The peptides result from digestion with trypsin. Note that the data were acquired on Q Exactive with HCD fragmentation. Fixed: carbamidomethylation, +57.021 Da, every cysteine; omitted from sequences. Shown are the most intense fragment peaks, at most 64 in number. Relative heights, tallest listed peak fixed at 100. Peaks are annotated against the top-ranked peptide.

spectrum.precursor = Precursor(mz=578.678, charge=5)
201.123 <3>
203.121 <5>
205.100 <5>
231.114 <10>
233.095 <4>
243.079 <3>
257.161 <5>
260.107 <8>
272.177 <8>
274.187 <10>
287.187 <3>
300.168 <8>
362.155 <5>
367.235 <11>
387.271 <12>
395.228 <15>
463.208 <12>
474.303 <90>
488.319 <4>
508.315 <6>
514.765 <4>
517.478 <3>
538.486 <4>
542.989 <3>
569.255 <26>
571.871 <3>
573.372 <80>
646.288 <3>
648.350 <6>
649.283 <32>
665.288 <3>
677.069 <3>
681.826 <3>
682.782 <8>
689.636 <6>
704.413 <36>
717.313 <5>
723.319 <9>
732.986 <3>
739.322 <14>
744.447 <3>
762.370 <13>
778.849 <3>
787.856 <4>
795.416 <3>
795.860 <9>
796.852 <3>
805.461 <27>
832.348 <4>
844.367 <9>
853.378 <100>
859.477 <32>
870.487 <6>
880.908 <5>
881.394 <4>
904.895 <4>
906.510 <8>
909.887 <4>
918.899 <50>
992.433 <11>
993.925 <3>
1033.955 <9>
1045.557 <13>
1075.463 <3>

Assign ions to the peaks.
274.187 (y2+ +VR), 387.271 (y3+ +L), 474.303 (y4+ +S), 573.372 (y5+ +V), 287.187 (y5++), 704.413 (y6+ +M), 805.461 (y7+ +T), 906.510 (y8+ +T), 260.107 (b2+ +MQ), 832.348 (b7+), 682.782 (b11++), 739.322 (b12++ +L), 795.860 (b13++ +L), 853.378 (b14++ +D), 569.255 (b14+++), 918.899 (b15++ +M), 992.433 (b16++ +F), 257.161 (y2-NH3+), 243.079 (b2-NH3+), 844.367 (b14-H2O++), 909.887 (b15-H2O++), 1033.955 (b17-H2O++), 201.123 (internal SL), 205.100 (internal TM-CO), 233.095 (internal TM)

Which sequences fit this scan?
MQEEAKDHHEELLDMFTTMVSLVR (prob. 99%)

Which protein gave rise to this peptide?
Vitellogenin (PSYICH_LOCUS4678, A0A9P0GB72), residues 434 to 457.

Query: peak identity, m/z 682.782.
The ion at m/z 682.782 is b11++, corresponding to the first 11 residues (MQEEAKDHHEE), charge 2+.